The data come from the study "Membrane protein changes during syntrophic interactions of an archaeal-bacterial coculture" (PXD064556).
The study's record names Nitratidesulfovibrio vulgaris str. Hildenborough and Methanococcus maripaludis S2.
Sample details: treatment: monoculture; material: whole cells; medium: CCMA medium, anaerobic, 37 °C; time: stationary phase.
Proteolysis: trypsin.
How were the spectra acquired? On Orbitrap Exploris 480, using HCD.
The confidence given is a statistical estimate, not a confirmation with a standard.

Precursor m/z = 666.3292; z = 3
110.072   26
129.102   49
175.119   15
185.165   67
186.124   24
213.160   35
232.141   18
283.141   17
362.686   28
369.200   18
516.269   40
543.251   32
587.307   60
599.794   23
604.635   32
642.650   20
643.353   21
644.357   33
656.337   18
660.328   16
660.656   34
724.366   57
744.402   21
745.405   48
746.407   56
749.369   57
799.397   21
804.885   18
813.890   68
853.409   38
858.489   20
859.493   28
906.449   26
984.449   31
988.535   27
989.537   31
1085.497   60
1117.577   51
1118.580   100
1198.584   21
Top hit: ANGKEGEIITMEHAFHGR
Assignment confidence: secure
Molecular formula: C85H133N27O27S; Monoisotopic mass: 1995.9585 Da; Precursor mass error: +3.6 ppm; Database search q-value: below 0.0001; Protein: Acetylornithine aminotransferase (argD, Q6LY90); Protein positions: 125-142; Protein's organism: Methanococcus maripaludis; Measured neutral mass: 1995.966 Da; Residues the ladder does not order: G3-K4, G6-E7
Peak labels:
110.072 imm(H)
175.119 y1
186.124 internal GK
232.141 y2
362.686 y6(2+)
369.200 y3
516.269 y4
543.251 y9(2+)
587.307 y5
599.794 y10(2+)
604.635 y16(3+)
642.650 y17(3+)
656.337 y11(2+)
660.328 precursor-H2O(3+)
660.656 precursor-NH3(3+)
724.366 y6
749.369 y13(2+)
799.397 b8
804.885 y14-H2O(2+)
813.890 y14(2+)
853.409 y7
906.449 y16(2+)
984.449 y8
1085.497 y9
1198.584 y10